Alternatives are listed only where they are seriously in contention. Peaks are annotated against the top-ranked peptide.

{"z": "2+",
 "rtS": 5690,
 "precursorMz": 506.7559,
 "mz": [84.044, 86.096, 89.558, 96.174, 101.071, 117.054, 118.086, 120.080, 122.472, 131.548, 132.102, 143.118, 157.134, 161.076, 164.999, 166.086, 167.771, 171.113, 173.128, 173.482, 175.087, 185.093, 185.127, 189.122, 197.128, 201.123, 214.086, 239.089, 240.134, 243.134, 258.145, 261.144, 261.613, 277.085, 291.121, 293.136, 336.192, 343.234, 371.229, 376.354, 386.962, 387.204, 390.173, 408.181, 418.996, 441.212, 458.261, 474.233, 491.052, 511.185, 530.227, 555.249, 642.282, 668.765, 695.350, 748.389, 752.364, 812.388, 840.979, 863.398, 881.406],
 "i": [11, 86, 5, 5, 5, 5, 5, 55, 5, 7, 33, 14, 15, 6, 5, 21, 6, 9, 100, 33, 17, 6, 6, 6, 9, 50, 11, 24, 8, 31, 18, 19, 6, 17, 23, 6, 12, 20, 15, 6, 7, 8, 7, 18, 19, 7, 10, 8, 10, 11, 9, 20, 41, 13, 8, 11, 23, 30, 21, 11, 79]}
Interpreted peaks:
  132.102 y1
  261.144 y2
  408.181 y3
  555.249 y4
  642.282 y5
  812.388 y7
  201.123 b2
  258.145 b3
  371.229 b4
  458.261 b5
  752.364 b7
  881.406 b8
  243.134 y2-H2O
  390.173 y3-H2O
  748.389 y7-CH4SO
  240.134 b3-H2O
  863.398 b8-H2O
  173.128 a2
  343.234 a4
  143.118 internal LG-CO
  171.113 internal LG
  277.085 internal M[+15.9949]E
  511.185 internal SFM[+15.9949]E
  84.044 immonium E-H2O
  86.096 immonium L/I
  120.080 immonium F
Peptide candidates:
1. SLGISFM[+15.9949]EL (almost certain, 99%)
Modified residues: oxidation on M7
Molecular formula: C45H73N9O15S
Mass error: +2.5 ppm
Intensity explained: 67%
Bonds covered: 7 of 8
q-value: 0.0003
From protein: Dual specificity mitogen-activated protein kinase kinase 5 (MAP2K5, Q13163)
Location: 341-349
Organism: Homo sapiens
Order taken from the database: S1-L2

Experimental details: The sample derives from Homo sapiens. The sample: run type: fraction series; strain: SK-N-MC expressing HLA-A*02:01; material: cells; health: Ewing sarcoma; treatment: untreated; extract: HLA class I peptides (bb7.2 immunoprecipitation); fraction: 3. Which protease was used? None; the peptides were measured undigested. Instrument for these spectra: Orbitrap Fusion.